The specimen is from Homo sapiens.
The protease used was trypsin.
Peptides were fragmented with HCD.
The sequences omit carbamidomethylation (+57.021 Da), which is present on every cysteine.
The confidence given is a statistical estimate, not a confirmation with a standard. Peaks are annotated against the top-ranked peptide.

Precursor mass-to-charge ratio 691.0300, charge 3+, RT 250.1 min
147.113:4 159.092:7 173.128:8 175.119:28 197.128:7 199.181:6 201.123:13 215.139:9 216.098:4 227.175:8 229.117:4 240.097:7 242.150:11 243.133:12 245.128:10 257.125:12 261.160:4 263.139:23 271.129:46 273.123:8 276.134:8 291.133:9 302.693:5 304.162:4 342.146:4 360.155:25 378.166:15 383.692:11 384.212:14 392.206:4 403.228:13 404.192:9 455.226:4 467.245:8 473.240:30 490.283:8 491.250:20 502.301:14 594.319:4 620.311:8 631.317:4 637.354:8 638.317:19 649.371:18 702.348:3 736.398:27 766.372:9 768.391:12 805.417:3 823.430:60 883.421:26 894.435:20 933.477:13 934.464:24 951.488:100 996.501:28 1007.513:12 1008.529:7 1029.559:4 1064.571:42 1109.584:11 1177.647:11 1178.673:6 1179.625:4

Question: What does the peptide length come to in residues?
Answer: It contains 17 residues.

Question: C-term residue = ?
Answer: Arginine, i.e. R.

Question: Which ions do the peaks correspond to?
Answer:
internal SL-CO 173.128
y1+ 175.119
internal LI-CO 199.181
internal SL 201.123
internal QS 216.098
internal LI 227.175
internal VE 229.117
internal QL 242.150
internal QQ 257.125
internal LF 261.160
a2+ 263.139
b2-H2O+ 273.123
internal FQ 276.134
b2+ 291.133
y2+ 304.162
b3-H2O+ 360.155
b3+ 378.166
y3+ 403.228
internal FQQ 404.192
y8-H2O++ 467.245
b4-H2O+ 473.240
b4+ 491.250
y4+ 502.301
b5-H2O+ 620.311
b5+ 638.317
y5+ 649.371
y6+ 736.398
b6+ 766.372
y7-H2O+ 805.417
y7+ 823.430
b7+ 894.435
y8-H2O+ 933.477
y8-NH3+ 934.464
y8+ 951.488
b8+ 1007.513
y9+ 1064.571
y10+ 1177.647

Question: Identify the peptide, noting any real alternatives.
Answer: (ac)-TFSLFQQLIQSSFVVER 99%

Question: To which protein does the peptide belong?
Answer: Signal transducer and activator of transcription 1-alpha/beta (STAT1, P42224), residues 305 to 321.

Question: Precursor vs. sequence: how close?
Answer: Theoretical m/z 691.0335; mass error -5.0 ppm.

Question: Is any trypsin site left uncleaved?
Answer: None were missed.

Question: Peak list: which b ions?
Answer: b2, b3, b4, b5, b6, b7 and b8.